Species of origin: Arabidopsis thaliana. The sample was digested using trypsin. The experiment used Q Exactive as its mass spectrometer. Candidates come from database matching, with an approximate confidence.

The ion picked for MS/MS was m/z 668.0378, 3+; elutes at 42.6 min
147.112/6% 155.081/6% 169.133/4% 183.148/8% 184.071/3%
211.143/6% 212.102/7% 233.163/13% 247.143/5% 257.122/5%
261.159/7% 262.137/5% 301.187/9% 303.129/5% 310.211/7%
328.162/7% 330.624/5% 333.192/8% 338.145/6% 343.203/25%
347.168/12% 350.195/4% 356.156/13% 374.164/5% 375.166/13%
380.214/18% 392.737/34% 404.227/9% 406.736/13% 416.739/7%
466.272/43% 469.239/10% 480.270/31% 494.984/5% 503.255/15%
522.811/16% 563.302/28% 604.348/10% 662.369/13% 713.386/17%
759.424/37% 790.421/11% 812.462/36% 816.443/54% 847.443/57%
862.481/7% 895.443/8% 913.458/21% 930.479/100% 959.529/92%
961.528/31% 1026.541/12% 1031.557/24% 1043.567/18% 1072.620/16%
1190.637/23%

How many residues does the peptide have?
Residue count: 19.

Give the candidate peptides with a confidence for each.
PGGYKPIVFINGPVSTLDK
Est. probability: 99%

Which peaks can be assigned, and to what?
m/z 147.11: y1
m/z 262.14: y2
m/z 563.30: y5
m/z 662.37: y6
m/z 759.42: y7
m/z 380.21: y7++
m/z 816.44: y8
m/z 930.48: y9
m/z 1043.57: y10
m/z 1190.64: y11
m/z 155.08: b2
m/z 212.10: b3
m/z 375.17: b4
m/z 503.26: b5
m/z 713.39: b7
m/z 812.46: b8
m/z 406.74: b8++
m/z 959.53: b9
m/z 480.27: b9++
m/z 1072.62: b10
m/z 913.46: y9-NH3
m/z 1026.54: y10-NH3
m/z 862.48: b17-NH3++
m/z 347.17: a4
m/z 183.15: int PI-CO
m/z 211.14: int PI
m/z 233.16: int FI-CO
m/z 247.14: int VF
m/z 261.16: int FI
m/z 310.21: int PIV

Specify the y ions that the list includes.
y1, y2, y5, y6, y7, y8, y9, y10 and y11.